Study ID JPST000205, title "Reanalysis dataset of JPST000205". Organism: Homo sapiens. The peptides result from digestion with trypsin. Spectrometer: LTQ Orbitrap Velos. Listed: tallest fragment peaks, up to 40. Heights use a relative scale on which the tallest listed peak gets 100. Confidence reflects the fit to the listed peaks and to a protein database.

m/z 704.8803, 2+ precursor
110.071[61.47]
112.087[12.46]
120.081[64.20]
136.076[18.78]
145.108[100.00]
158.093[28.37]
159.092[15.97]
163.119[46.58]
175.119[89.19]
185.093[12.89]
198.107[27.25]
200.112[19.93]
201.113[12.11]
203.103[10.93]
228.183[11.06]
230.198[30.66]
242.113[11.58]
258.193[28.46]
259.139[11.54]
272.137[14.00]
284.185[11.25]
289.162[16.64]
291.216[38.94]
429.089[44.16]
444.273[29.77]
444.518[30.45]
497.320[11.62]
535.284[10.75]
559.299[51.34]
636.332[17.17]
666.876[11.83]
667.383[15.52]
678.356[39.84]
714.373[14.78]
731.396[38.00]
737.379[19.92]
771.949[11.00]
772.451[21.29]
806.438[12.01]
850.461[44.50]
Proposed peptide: (+144.10)-LWDLTTGTTTR (prob. 0.99)
Monoisotopic mass: 1407.7480 Da
Error: -1.4 ppm
Matched intensity: 44%
Bond coverage: 7 of 10
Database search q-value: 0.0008
Source protein: Small ribosomal subunit protein RACK1 (RACK1, P63244)
Residues: 89-99
Protein's organism: Homo sapiens
Measured neutral mass: 1407.746 Da
Fragment matches:
110.071[61.47] <?>
112.087[12.46] <imm. R-NH3>
120.081[64.20] <?>
136.076[18.78] <?>
145.108[100.00] <intact tag>
158.093[28.37] <y1-NH3>
159.092[15.97] <imm. W>
163.119[46.58] <?>
175.119[89.19] <y1>
185.093[12.89] <?>
198.107[27.25] <?>
200.112[19.93] <?>
201.113[12.11] <?>
203.103[10.93] <?>
228.183[11.06] <?>
230.198[30.66] <a1>
242.113[11.58] <?>
258.193[28.46] <b1>
259.139[11.54] <y2-NH3>
272.137[14.00] <?>
284.185[11.25] <?>
289.162[16.64] <?>
291.216[38.94] <?>
429.089[44.16] <?>
444.273[29.77] <b2>
444.518[30.45] <?>
497.320[11.62] <?>
535.284[10.75] <y5>
559.299[51.34] <b3>
636.332[17.17] <y6>
666.876[11.83] <?>
667.383[15.52] <?>
678.356[39.84] <?>
714.373[14.78] <?>
731.396[38.00] <?>
737.379[19.92] <y7>
771.949[11.00] <?>
772.451[21.29] <?>
806.438[12.01] <?>
850.461[44.50] <y8>